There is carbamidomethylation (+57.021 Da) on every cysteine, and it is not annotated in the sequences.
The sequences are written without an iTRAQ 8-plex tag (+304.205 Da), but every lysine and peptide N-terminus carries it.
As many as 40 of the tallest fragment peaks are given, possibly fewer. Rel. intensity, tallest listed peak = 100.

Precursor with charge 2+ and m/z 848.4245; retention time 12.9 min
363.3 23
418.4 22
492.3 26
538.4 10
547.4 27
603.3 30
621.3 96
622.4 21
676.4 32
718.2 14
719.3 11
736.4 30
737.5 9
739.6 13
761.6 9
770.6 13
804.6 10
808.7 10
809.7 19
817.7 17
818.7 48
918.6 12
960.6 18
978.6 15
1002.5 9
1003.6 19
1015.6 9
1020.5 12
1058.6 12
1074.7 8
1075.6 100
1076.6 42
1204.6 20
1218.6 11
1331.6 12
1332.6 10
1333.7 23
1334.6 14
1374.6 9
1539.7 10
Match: LEEQRDEETSR
Certainty: 99%
Could also be: none found
Chemical formula: C61[13C]7H114N21[15N]O28 | Precursor error: -2.0 ppm | Explained intensity: 69% | Bonds covered: 9 of 10 | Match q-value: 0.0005 | From protein: Unconventional myosin-XVIIIa (Myo18a, D3ZFD0) | Residues: 1170-1180 | Residues the ladder does not order: T9-S10
Ion assignments: {"363.3": "y3", "418.4": "b1", "492.3": "y4", "538.4": "b6^2+", "547.4": "b2", "603.3": "y5-H2O", "621.3": "y5", "622.4": "y5 isotope", "676.4": "b3", "736.4": "y6", "737.5": "y6 isotope", "761.6": "b10^2+", "804.6": "b4", "960.6": "b5", "1002.5": "y8-H2O", "1020.5": "y8", "1058.6": "b6-NH3", "1075.6": "b6", "1076.6": "b6 isotope", "1204.6": "b7", "1333.7": "b8", "1334.6": "b8 isotope"}

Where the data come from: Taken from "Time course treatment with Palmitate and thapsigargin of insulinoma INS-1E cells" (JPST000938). The sample under study is from Rattus rattus. Experimental condition: material: INS-1E insulinoma cells; strain: INS-1E. Proteins were subjected to digestion with trypsin. Fragment spectra were generated by CID and measured on LTQ Orbitrap Velos. Fragment masses are of low resolution, good to about 0.5 m/z.